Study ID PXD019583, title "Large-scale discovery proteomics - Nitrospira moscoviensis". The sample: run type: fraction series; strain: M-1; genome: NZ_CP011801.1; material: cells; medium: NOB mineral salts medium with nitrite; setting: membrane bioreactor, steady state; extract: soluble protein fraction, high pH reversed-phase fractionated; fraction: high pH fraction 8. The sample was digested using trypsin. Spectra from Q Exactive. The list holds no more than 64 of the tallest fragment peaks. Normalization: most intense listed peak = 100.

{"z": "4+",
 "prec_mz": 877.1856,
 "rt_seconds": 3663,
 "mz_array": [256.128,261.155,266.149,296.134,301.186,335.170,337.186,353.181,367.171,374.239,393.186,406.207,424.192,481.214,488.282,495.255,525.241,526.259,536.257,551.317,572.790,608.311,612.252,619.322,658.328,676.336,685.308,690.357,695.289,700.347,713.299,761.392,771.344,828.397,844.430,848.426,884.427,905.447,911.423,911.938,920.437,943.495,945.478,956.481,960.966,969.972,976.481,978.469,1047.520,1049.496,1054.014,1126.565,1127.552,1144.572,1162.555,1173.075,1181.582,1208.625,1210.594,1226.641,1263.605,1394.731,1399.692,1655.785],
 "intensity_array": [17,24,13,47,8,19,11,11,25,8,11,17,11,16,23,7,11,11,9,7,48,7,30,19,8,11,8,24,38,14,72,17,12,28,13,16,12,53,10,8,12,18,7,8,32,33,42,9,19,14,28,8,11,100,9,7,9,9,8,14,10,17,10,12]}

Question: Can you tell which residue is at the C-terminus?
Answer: K = lysine.

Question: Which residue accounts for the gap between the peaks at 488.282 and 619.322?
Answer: The two peaks differ by 131.040; this matches methionine (M), residue mass 131.040.

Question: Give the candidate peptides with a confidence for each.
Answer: SHAAGGMTPPAALTPSHAPSVPAPSAPAAGSAAMNINK
Match probability: 0.99

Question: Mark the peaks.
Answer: y(2) at 261.155, y(3) at 374.239, y(4) at 488.282, y(5) at 619.322, y(6) at 690.357, y(7) at 761.392, y(8) at 848.426, y(9) at 905.447, y(10) at 976.481, y(11) at 1047.520, y(12) at 1144.572, y(12) 2+ at 572.790, y(13) 2+ at 608.311, y(15) at 1399.692, y(15) 2+ at 700.347, b(3) at 296.134, b(4) at 367.171, b(5) at 424.192, b(6) at 481.214, b(7) at 612.252, b(8) at 713.299, b(12) 2+ at 525.241, b(13) at 1162.555, b(14) at 1263.605, b(18) at 1655.785, b(18) 2+ at 828.397, b(20) 2+ at 920.437, b(21) 2+ at 969.972, b(23) 2+ at 1054.014, b(26) 2+ at 1181.582, y(12)-H2O at 1126.565, y(12)-NH3 at 1127.552, b(8)-H2O at 695.289, b(21)-H2O 2+ at 960.966, a(8) at 685.308, internal APS at 256.128, internal PPA at 266.149, internal PPAA at 337.186, internal PAPS at 353.181, internal PSHA at 393.186, internal PSAPAA at 495.255, internal PPAALT at 551.317